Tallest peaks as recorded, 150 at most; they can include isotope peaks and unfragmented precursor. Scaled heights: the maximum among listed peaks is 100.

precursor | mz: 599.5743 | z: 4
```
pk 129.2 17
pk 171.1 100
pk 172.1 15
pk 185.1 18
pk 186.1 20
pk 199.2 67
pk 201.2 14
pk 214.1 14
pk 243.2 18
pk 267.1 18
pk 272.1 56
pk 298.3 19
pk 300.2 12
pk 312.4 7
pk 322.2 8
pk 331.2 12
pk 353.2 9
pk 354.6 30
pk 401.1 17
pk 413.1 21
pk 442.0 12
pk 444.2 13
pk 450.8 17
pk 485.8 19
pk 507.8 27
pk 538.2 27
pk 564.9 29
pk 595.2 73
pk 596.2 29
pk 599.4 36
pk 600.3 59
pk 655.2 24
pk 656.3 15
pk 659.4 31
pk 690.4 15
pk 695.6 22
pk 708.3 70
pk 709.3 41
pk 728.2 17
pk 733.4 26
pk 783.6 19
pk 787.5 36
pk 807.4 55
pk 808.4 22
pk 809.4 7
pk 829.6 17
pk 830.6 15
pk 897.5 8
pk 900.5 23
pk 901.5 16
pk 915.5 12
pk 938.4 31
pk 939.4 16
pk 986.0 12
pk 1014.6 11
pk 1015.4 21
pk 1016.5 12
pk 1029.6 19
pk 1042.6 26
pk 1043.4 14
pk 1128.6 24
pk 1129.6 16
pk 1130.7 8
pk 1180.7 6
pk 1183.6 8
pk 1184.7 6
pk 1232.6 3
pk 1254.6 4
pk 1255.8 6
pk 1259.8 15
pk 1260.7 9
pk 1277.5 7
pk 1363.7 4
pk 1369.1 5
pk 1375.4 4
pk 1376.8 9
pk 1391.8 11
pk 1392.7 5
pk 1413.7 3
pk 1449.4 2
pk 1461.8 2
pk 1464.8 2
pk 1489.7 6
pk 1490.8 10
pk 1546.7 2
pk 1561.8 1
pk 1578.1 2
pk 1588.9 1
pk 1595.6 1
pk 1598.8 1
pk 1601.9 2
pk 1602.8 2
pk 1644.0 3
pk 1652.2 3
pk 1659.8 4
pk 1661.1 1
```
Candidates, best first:
1. VVIDAFRLINANMMVLGHEPR - 99%
Monoisotopic mass: 2394.2664 Da
Precursor mass error: +0.7 ppm
Backbone bonds with an ion: 12 of 20
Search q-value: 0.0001
Measured neutral mass: 2394.268 Da
Order taken from the database: A5-N10, N12-M13, P20-R21
Peaks accounted for:
a2: 171.1
y5: 595.2
y6: 708.3
b2: 199.2
y2: 272.1
y7: 807.4
y6 M+1: 709.3
y8: 938.4
y6^2: 354.6
y5 M+1: 596.2
y4: 538.2
y18^2: 1042.6
y18^3: 695.6
y7 M+1: 808.4
y5^2: 298.3
y3: 401.1
y8 M+1: 939.4
b4^2: 214.1
y3^2: 201.2
y10: 1183.6
b8-NH3: 897.5
y10 M+1: 1184.7
y11: 1254.6
b14: 1588.9

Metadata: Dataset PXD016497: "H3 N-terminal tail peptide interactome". Organism of origin: Xenopus laevis. Conditions of this sample: material: egg extract; extract: biotinylated H3.3 N-terminal tail peptide pull-down, streptavidin beads. The peptides come from proteins digested with trypsin. Instrument: Orbitrap Fusion; fragmentation: HCD. Fragment tolerance: 0.5 m/z.